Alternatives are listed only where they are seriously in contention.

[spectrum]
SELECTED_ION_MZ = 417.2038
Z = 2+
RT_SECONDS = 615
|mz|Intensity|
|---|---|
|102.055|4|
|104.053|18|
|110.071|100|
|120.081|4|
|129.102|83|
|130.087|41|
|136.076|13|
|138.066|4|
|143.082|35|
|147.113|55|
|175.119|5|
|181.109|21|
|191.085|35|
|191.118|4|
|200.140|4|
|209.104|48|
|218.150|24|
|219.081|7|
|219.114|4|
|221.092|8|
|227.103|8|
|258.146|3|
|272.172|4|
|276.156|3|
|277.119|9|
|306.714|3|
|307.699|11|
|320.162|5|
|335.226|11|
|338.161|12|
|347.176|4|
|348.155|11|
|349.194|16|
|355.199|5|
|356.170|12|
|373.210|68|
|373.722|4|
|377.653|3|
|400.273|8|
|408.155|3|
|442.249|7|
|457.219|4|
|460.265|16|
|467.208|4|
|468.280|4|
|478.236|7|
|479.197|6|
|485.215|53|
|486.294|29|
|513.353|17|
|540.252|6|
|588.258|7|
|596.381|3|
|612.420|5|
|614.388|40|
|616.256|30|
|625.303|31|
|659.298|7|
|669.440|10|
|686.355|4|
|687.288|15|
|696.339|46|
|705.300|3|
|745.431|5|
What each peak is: 147.11 -> y1 | 218.15 -> y2 | 349.19 -> y3 | 478.24 -> y4 | 625.30 -> y5 | 696.34 -> y6 | 209.10 -> b2 | 356.17 -> b3 | 485.22 -> b4 | 616.26 -> b5 | 687.29 -> b6 | 129.10 -> y1-H2O | 130.09 -> y1-NH3 | 200.14 -> y2-H2O | 338.16 -> b3-H2O | 467.21 -> b4-H2O | 181.11 -> a2 | 457.22 -> a4 | 588.26 -> a5 | 659.30 -> a6 | 191.12 -> int. AF-CO | 219.11 -> int. AF | 277.12 -> int. FE | 348.16 -> int. AFE | 479.20 -> int. AFEM | 102.06 -> imm. E | 104.05 -> imm. M | 110.07 -> imm. H | 120.08 -> imm. F
Peptide call: HAFEMAK
Confidence: 99%
Chemical formula: C37H56N10O10S
Precursor error: +3.5 ppm
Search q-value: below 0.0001
Protein match: 3-isopropylmalate dehydrogenase (leuB, Q6LZT4)
Measured neutral mass: 832.393 Da
Further peaks fit a co-eluting peptide: SMKLPEK/2 at m/z 416.73, with 219.08 -> b2 | 276.16 -> y2 | 347.18 -> b3 | 373.21 -> y3 | 486.29 -> y4 | 614.39 -> y5 | 686.36 -> b6 | 745.43 -> y6

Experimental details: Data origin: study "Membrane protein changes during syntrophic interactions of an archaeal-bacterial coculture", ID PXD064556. Organisms in this study: Nitratidesulfovibrio vulgaris str. Hildenborough and Methanococcus maripaludis S2. Recorded for this sample: treatment: monoculture; material: whole cells; medium: CCMA medium, anaerobic, 37 °C; time: stationary phase. Enzyme used for proteolysis: trypsin. The peptide ions were fragmented by HCD; the mass spectrometer was Orbitrap Exploris 480.